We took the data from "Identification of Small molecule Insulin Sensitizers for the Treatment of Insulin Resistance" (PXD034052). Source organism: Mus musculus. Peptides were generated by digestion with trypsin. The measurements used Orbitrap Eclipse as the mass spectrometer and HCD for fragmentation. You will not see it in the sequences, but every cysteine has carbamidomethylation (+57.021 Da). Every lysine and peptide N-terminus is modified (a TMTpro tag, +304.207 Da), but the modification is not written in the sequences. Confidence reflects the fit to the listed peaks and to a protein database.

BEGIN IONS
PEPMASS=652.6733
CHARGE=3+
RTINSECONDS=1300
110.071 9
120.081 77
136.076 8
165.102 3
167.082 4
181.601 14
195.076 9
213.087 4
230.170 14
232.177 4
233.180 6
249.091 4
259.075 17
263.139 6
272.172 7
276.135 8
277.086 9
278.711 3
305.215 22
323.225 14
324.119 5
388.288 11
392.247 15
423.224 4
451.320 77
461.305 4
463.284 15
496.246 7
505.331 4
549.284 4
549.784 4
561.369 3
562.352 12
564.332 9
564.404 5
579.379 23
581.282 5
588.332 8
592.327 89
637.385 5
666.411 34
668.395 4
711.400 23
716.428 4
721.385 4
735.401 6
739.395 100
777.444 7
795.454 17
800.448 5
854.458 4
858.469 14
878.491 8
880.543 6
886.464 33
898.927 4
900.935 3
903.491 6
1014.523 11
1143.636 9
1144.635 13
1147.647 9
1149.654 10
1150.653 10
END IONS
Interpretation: SAEFFQM(ox)ESQK - 99%
Modifications: oxidation on M7
Calculated monoisotopic mass: 1954.9956 Da
Precursor neutral mass: 1954.998 Da
Termini: one end was not made by the enzyme
Labelled peaks: 739.395 b4, 592.327 b3, 120.081 Imm-F, 451.320 y1, 666.411 y3, 886.464 b5, 579.379 y2, 711.400 a4, 305.215 tag ion, 795.454 y4, 259.075 int(M(ox)E-H2O), 463.284 b2, 392.247 b1, 858.469 a5, 562.352 y2-NH3, 1014.523 b6, 564.332 a3, 277.086 int(M(ox)E), 276.135 int(FQ), 878.491 y5-CH4SO, 777.444 y4-H2O, 721.385 b4-H2O, 249.091 int(M(ox)E-CO), 561.369 y2-H2O